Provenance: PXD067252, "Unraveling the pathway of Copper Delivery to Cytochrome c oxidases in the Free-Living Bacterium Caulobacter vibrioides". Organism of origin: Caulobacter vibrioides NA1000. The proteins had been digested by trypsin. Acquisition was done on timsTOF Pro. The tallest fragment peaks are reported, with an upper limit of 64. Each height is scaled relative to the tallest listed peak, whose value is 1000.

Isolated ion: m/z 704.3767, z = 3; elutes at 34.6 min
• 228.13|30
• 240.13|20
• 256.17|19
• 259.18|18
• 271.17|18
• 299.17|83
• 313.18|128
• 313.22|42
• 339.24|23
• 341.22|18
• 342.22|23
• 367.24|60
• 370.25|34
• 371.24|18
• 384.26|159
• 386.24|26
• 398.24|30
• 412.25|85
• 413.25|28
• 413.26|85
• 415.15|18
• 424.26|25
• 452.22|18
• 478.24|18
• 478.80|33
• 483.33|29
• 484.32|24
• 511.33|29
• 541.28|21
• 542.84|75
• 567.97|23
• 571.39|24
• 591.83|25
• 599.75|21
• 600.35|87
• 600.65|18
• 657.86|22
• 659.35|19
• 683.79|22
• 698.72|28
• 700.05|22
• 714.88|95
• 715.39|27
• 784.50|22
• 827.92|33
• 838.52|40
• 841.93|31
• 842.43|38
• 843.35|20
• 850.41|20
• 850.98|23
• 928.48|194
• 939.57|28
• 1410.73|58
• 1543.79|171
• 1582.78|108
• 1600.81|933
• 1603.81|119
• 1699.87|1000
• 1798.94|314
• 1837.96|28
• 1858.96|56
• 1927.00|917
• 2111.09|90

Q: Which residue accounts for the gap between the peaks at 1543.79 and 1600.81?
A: Taking the difference yields 57.02, in agreement with glycine (G), residue mass 57.02.

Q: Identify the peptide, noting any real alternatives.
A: ALAGVVGDNDDQTAGIAIVRR
Certainty: near certain
Runners-up: none in contention

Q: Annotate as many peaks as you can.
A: {"256.17": "b3", "313.18": "b4", "341.22": "int LAGV", "384.26": "a5", "412.25": "b5", "413.26": "y3-NH3", "478.80": "y9++", "511.33": "b6", "542.84": "y10++", "591.83": "y11-NH3++", "600.35": "y11++", "657.86": "y12++", "714.88": "y13++", "838.52": "y8-NH3", "841.93": "y16-NH3++", "842.43": "y16-NH3++ isotope", "928.48": "y18++", "939.57": "y9-NH3", "1410.73": "y13-H2O", "1543.79": "y14", "1582.78": "y15-H2O", "1600.81": "y15", "1699.87": "y16", "1798.94": "y17", "1837.96": "y18-H2O", "1927.00": "y19"}

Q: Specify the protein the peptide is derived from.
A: Chaperonin GroEL (groEL, B8H163), residues 425 to 445.